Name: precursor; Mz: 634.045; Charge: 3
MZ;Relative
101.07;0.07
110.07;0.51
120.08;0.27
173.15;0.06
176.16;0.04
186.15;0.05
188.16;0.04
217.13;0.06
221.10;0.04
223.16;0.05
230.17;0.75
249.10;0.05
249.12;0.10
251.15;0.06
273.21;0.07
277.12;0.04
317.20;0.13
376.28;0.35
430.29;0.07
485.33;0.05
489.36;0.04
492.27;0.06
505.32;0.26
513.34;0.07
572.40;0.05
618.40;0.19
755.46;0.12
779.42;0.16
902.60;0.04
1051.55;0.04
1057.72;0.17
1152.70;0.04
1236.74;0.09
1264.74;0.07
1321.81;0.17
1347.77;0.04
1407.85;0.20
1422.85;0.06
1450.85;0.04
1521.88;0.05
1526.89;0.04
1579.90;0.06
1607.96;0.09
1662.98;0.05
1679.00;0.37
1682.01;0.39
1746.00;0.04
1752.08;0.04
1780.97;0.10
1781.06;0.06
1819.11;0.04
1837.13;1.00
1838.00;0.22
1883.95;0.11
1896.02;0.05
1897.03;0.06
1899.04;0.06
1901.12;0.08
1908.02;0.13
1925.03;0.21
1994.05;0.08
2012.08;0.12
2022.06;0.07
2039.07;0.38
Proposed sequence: (tmt)-SLFSDK(tmt)QM(ox)IK(tmt), probable, 90%
Modified residues: a TMT 6/10/11-plex tag on the N-terminus, a TMT 6/10/11-plex tag on K6, oxidation on M8 and a TMT 6/10/11-plex tag on K10 | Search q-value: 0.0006 | Stretches of unproven order: F3-S4, K6-Q7
Interpreted peaks:
101.07	imm(Q)
120.08	imm(F)
230.17	whole tag
317.20	b1
376.28	y1
430.29	b2
489.36	y2
572.40	y3-CH4SO
779.42	b5
1057.72	y5-CH4SO
1236.74	y6
1264.74	b7
1347.77	b8-CH4SO

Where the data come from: Derived from Homo sapiens. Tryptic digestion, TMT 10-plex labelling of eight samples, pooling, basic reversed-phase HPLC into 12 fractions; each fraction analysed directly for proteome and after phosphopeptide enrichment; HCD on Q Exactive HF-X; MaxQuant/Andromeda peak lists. Recorded for this sample: strain: iPSC line with NKX2-1 GFP and SFTPC tdTomato reporters; material: iPSC-derived alveolar epithelial type 2 cells; genotype: doxycycline-inducible KRAS G12D in AAVS1; extract: whole proteome; tmt mix: doxycycline vs vehicle. Proteolysis was carried out with trypsin. Spectra from Q Exactive HF-X. The software merged each recognised isotope cluster into one peak at charge 1.